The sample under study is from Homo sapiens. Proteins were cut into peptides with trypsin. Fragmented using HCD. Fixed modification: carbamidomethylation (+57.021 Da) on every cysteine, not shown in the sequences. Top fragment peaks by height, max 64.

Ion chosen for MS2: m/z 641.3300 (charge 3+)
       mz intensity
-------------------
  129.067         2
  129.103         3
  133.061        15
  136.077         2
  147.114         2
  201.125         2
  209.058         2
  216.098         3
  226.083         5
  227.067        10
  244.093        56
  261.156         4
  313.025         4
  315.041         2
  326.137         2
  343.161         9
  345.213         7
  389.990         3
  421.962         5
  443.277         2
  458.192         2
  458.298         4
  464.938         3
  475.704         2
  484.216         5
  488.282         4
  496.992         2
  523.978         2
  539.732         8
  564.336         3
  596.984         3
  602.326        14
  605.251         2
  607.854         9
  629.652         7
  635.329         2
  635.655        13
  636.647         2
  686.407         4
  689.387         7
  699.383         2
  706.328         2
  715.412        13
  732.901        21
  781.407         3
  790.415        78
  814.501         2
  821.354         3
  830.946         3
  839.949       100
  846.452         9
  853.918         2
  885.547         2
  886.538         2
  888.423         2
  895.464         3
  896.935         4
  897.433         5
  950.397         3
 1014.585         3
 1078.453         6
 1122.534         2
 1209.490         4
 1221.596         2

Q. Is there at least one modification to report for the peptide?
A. Nope.

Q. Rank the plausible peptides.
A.
1. DQVDSYSLEAKVELPTK: firm

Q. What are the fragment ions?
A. y1-H2O+ at 129.103 | immonium Y at 136.077 | y1+ at 147.114 | internal-SL at 201.125 | a2+ at 216.098 | b2-H2O+ at 226.083 | b2-NH3+ at 227.067 | b2+ at 244.093 | b3-NH3+ at 326.137 | b3+ at 343.161 | y3+ at 345.213 | y8++ at 443.277 | b4+ at 458.192 | y4+ at 458.298 | y10++ at 564.336 | y11++ at 607.854 | precursor-H2O+++ at 635.329 | precursor-NH3+++ at 635.655 | y6+ at 686.407 | y12++ at 689.387 | y13++ at 732.901 | y14-H2O++ at 781.407 | y14++ at 790.415 | y7+ at 814.501 | y15-H2O++ at 830.946 | y15++ at 839.949 | y8+ at 885.547 | y16-NH3++ at 895.464 | y9+ at 1014.585